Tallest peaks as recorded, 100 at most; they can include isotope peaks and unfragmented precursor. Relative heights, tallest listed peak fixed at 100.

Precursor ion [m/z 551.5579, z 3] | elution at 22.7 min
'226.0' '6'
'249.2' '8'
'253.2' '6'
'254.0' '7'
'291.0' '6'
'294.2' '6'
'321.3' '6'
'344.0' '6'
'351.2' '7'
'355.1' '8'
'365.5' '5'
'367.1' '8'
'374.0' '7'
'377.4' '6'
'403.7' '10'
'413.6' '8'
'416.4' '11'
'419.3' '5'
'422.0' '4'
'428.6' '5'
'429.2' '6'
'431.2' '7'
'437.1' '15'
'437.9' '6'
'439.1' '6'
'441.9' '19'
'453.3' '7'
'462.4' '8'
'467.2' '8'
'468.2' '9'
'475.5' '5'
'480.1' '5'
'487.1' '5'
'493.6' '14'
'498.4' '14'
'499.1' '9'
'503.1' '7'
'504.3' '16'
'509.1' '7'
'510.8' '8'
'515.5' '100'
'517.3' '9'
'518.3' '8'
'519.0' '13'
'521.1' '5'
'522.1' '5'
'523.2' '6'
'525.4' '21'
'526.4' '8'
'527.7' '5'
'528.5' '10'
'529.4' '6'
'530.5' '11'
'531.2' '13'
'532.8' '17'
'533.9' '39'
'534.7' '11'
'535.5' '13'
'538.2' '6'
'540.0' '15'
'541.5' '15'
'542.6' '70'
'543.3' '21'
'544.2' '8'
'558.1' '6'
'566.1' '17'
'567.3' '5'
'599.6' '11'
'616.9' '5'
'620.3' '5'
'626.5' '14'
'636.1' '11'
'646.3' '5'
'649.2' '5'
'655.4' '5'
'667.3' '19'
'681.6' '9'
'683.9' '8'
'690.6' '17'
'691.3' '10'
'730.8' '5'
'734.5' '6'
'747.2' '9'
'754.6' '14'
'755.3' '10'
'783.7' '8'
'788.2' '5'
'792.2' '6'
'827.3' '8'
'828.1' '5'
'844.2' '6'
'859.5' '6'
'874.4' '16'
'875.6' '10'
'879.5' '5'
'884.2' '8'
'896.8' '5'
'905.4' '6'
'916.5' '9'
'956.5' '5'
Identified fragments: 437.1 [y3+], 493.6 [b9++], 566.1 [y4+], 626.5 [y10++], 667.3 [y5+], 690.6 [y11++], 755.3 [b7+], 827.3 [y6+]
Likeliest peptide: SGQESHEAC(cam)TEFDR 0.90
Molecular formula: C65H97N21O28S
Monoisotopic mass: 1651.6533 Da
Share of listed intensity explained: 11%
Backbone bonds with an ion: 7 of 13
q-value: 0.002
Precursor neutral mass: 1651.652 Da
Stretches of unproven order: S1-Q3, S5-E7, F12-R14

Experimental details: Enzyme used for proteolysis: trypsin. Fragmentation: CID. Expect fragment mass errors of up to 0.5 m/z.